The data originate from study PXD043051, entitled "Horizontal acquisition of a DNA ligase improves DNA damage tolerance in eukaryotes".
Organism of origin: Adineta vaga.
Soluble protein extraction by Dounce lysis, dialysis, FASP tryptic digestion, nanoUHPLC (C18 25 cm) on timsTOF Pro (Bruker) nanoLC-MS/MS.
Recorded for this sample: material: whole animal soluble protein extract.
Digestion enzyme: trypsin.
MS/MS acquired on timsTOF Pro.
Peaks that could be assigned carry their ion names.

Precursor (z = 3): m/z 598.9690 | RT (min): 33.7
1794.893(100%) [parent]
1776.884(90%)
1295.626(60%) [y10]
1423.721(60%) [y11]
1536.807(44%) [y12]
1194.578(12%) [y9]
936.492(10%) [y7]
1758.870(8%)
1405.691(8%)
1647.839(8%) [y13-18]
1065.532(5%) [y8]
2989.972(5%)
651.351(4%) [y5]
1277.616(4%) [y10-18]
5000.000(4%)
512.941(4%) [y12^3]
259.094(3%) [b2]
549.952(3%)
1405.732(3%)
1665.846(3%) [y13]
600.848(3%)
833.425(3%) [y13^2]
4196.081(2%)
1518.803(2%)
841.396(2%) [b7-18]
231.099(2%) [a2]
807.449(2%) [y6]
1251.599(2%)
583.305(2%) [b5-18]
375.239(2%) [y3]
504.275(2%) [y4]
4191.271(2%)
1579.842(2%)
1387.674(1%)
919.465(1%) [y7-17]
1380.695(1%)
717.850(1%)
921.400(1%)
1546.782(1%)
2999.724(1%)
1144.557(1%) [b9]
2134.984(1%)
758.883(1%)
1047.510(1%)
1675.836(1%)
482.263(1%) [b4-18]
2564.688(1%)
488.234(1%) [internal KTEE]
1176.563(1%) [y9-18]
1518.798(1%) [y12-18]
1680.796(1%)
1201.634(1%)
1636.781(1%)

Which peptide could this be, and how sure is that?
EEIKTEEERFEISR
Chance of being right: 99%